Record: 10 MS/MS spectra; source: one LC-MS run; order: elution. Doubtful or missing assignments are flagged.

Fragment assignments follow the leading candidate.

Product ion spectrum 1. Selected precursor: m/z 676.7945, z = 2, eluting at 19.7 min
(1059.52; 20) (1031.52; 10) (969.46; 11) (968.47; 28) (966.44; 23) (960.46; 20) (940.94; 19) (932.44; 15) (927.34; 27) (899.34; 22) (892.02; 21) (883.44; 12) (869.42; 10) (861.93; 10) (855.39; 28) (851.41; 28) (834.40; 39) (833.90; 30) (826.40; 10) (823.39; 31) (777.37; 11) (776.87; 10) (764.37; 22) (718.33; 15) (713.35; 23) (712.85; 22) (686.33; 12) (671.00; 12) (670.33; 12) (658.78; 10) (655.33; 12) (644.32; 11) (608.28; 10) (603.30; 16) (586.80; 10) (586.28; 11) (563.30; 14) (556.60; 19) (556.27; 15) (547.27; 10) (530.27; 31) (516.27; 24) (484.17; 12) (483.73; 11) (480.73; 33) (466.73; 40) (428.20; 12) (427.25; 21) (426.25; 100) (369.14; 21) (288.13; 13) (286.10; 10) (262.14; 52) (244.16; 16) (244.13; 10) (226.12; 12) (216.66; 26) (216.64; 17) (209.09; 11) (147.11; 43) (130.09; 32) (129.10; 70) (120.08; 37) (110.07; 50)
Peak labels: 426.25 y4; 563.30 y5; 764.37 y8; 851.41 y9; 966.44 y10; 483.73 y10++; 286.10 b3; 927.34 b10; 603.30 y6-NH3; 834.40 y9-NH3; 369.14 b4-H2O; 484.17 b5-H2O; 899.34 a10; 110.07 imm(H)
Match: [Gln->pyro-Glu]-QSSTDSSGGHPGPR [strong]
Molecular formula: C53H81N19O23; From protein: WW domain-containing transcription regulator protein 1 (Wwtr1, Q9EPK5); Organism: Mus musculus
Likely also present: GTFSHRHHVLHDQNVDK, charge 3, m/z 676.34; its peaks: 147.11 y1; 262.14 y2; 686.33 b6; 718.33 y6; 823.39 b7; 855.39 y7; 960.46 b8; 968.47 y8; 1059.52 b9

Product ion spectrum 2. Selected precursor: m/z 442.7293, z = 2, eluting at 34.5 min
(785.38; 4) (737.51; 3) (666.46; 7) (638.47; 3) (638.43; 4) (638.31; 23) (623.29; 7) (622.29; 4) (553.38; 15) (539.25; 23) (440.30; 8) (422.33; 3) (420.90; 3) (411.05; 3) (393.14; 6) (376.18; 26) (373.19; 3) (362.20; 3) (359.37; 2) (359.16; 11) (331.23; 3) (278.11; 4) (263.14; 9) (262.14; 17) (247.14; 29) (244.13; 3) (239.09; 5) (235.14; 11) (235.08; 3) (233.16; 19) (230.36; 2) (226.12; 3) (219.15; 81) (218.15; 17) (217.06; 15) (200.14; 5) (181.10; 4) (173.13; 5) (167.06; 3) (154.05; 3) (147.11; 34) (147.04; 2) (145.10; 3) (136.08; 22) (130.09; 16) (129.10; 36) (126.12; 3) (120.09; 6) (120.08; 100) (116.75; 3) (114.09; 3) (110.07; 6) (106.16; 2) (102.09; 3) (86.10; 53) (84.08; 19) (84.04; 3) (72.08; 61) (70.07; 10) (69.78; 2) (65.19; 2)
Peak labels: 147.11 y1; 262.14 y2; 376.18 y3; 539.25 y4; 638.31 y5; 785.38 y6; 247.14 b2; 129.10 y1-H2O; 130.09 y1-NH3; 244.13 y2-H2O; 359.16 y3-NH3; 219.15 a2; 235.14 internal VY-CO; 263.14 internal VY; 278.11 internal YN; 393.14 internal YND; 72.08 imm(V); 84.08 imm(K-NH3); 120.08 imm(F); 136.08 imm(Y)
Match: VFVYNDK [very strong]
Molecular formula: C42H61N9O12; From protein: PHD finger protein 20-like protein 1 (Phf20l1, Q8CCJ9); Organism: Mus musculus

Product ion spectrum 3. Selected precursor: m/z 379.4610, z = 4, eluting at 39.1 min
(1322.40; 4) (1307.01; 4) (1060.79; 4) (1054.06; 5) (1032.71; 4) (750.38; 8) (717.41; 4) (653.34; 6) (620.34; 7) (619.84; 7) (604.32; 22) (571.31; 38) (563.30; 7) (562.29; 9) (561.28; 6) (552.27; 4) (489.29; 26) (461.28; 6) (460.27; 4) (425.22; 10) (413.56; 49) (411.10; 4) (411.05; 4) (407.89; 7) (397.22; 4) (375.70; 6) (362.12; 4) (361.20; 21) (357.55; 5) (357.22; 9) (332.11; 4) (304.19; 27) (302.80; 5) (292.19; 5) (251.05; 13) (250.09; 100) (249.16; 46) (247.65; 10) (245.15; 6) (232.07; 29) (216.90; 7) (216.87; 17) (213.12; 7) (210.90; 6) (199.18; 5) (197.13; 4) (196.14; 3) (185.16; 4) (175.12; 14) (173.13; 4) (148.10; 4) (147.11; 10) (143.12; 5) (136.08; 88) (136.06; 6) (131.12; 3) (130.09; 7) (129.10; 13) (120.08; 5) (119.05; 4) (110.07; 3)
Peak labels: 175.12 y1; 361.20 y2; 489.29 y3; 245.15 y3++; 604.32 y4; 717.41 y5; 571.31 y9++; 619.84 y10++; 413.56 y10+++; 249.16 a2; 425.22 internal PNRG; 136.08 imm(Y); 620.34 y10++ 13C
Match: YIPNRGPLDKWR [very strong]
Molecular formula: C70H107N21O17

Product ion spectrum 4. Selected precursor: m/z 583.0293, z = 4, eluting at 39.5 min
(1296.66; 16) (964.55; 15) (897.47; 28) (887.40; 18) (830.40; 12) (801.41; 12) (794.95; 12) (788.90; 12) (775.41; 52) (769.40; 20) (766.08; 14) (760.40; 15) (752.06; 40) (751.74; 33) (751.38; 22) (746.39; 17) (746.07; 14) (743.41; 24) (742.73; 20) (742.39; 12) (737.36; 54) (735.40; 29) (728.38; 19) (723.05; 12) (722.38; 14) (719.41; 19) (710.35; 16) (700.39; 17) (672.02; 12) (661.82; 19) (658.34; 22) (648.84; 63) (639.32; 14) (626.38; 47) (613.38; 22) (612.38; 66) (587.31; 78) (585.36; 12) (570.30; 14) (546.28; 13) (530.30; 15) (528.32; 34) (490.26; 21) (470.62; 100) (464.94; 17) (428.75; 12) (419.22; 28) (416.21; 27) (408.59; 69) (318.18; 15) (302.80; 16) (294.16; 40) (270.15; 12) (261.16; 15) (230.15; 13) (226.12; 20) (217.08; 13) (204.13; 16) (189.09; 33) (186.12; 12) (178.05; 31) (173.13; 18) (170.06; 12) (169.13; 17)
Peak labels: 204.13 y2; 416.21 y4; 546.28 y11++; 897.47 y18++; 217.08 b2; 186.12 y2-H2O; 189.09 a2
Match: SEDGFGTKDVTTPGHSTPVPDGK [weak]

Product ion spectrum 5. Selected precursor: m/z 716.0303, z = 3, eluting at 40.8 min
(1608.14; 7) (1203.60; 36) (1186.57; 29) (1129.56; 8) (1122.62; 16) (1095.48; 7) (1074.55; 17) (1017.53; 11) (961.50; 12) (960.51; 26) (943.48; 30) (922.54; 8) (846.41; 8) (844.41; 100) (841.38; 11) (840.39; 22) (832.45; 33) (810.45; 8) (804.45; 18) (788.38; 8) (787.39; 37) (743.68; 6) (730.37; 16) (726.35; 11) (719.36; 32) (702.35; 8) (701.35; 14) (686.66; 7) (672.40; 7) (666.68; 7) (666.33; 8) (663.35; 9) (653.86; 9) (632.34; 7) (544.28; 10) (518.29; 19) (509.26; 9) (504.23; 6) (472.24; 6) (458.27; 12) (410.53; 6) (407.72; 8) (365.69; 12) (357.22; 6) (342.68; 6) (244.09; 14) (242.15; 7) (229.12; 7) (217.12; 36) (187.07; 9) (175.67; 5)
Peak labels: 518.29 y5; 730.37 y7; 365.69 y7++; 787.39 y8; 844.41 y9; 943.48 y10; 472.24 y10++; 1129.56 y12; 1186.57 y13; 357.22 b3; 458.27 b4; 632.34 b6; 719.36 b7; 832.45 b8; 960.51 b9; 1017.53 b10; 509.26 b10++; 1074.55 b11; 1203.60 b12; 701.35 b7-H2O; 702.35 b7-NH3; 407.72 b8-H2O++; 187.07 internal GE; 242.15 internal LQ; 244.09 internal GGE
Match: RSLTSSSLQGGEVGGPDSGNLK [very strong]
Molecular formula: C87H148N28O35; From protein: KAT8 regulatory NSL complex subunit 1 (Kansl1, Q80TG1); Organism: Mus musculus

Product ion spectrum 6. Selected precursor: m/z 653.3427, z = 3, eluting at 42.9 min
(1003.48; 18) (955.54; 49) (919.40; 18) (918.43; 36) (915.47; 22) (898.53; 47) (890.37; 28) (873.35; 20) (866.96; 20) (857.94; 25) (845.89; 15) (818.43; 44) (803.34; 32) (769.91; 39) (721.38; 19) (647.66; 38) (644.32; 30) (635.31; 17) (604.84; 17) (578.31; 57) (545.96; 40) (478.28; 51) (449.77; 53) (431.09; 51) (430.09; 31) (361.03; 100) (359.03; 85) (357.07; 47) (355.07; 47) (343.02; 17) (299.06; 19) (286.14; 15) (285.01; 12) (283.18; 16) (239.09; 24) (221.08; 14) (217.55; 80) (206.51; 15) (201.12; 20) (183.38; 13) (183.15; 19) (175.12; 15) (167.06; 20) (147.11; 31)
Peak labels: 147.11 y1; 898.53 y8; 449.77 y8++; 955.54 y9; 478.28 y9++; 857.94 y16++; 915.47 y17++; 803.34 b7; 890.37 b8; 873.35 b8-NH3; 647.66 parent-NH3+++
Match: KDDETVDSLGPLEKGQVK [strong]
Molecular formula: C83H140N22O32; From protein: Cell division cycle protein 23 homolog (Cdc23, Q8BGZ4); Organism: Mus musculus

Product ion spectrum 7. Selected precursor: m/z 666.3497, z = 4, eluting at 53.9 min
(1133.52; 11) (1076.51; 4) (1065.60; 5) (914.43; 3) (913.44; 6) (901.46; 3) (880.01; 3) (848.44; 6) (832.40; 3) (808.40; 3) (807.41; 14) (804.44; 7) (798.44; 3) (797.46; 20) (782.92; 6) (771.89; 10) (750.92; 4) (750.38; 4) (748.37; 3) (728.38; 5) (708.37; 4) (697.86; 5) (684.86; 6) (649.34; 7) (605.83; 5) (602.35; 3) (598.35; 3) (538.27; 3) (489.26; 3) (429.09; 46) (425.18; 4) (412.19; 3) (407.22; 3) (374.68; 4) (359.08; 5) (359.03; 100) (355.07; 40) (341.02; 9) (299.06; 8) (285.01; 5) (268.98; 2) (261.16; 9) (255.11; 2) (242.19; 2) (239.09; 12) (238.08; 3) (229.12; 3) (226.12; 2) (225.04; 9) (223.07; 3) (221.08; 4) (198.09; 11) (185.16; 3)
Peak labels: 605.83 y11++; 649.34 y12++; 684.86 y13++; 728.38 y14++; 771.89 y15++; 807.41 y16++; 848.44 y17-NH3++
Match: LAPTSAPGPASVASSASGPERPSEAVLR [weak]

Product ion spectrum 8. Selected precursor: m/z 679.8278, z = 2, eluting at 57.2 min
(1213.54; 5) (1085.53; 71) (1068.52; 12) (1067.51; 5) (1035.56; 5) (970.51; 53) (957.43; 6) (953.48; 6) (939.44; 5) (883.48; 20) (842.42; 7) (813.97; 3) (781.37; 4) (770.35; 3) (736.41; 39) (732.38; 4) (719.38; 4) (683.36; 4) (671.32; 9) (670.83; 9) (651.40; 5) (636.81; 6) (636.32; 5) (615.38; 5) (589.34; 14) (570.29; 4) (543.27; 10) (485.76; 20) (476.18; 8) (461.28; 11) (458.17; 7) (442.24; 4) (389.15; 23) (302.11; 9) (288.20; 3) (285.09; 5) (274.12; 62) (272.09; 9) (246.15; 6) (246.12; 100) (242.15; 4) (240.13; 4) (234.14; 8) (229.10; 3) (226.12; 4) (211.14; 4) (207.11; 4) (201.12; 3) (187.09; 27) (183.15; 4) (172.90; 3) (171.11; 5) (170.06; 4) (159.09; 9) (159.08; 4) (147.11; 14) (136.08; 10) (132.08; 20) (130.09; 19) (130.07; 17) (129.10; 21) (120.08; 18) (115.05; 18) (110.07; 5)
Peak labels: 147.11 y1; 234.14 y2; 461.28 y4; 589.34 y5; 736.41 y6; 883.48 y7; 442.24 y7++; 970.51 y8; 485.76 y8++; 1085.53 y9; 543.27 y9++; 636.32 y10++; 274.12 b2; 389.15 b3; 476.18 b4; 129.10 y1-H2O; 130.09 y1-NH3; 719.38 y6-NH3; 953.48 y8-NH3; 1068.52 y9-NH3; 458.17 b4-H2O; 246.12 a2; 670.83 parent-H2O++; 671.32 parent-NH3++; 159.08 internal AS; 302.11 internal WD; 120.08 imm(F); 159.09 imm(W)
Match: SWDSFFQRASK [very strong]
Molecular formula: C62H87N17O18; From protein: 2-oxoglutarate dehydrogenase-like, mitochondrial (Ogdhl, E9Q7L0); Organism: Mus musculus

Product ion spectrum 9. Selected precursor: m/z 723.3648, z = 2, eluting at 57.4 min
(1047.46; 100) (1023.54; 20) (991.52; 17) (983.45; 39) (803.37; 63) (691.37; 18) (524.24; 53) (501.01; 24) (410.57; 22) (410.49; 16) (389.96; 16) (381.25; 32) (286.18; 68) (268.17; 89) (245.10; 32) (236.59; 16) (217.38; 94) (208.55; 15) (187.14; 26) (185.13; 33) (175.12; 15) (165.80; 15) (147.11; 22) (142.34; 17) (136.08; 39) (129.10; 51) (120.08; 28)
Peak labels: 147.11 y1; 803.37 y7; 1047.46 y9; 524.24 y9++; 185.13 b2; 286.18 b3; 129.10 y1-H2O; 268.17 b3-H2O; 381.25 b4-H2O; 245.10 internal PM[Oxidation]
Match: LATLPM[Oxidation]PDDSLEK [strong]
Molecular formula: C62H104N14O23S; From protein: PHD finger protein 20-like protein 1 (Phf20l1, Q8CCJ9); Organism: Mus musculus

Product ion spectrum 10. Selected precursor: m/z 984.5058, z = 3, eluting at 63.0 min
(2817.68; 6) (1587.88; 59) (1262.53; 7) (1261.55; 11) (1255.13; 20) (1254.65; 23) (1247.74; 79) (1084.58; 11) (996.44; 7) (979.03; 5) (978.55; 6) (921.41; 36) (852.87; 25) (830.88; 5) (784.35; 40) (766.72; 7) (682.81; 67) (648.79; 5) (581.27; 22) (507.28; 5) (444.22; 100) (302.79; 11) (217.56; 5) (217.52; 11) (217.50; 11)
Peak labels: 444.22 y4; 784.35 y8; 996.44 y10; 682.81 y13++; 852.87 y17++; 1247.74 b12; 1587.88 b16; 978.55 b19++; 1084.58 b21++; 1254.65 b25++; 581.27 internal PRDPD
Match: LVALLLARQPGDPGADPRDPDPGADPGDR [weak]

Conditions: Taxon: Mus musculus. The sample: strain: NRAS-mutated mouse melanoma cells; material: cultured melanoma cells; medium: HAM F-12 with 10% fetal bovine serum; extract: anti-ARAF immunoprecipitation, on-bead tryptic digest. Proteins were subjected to digestion with trypsin. The mass spectrometer used was Q Exactive HF-X, with HCD as the fragmentation method.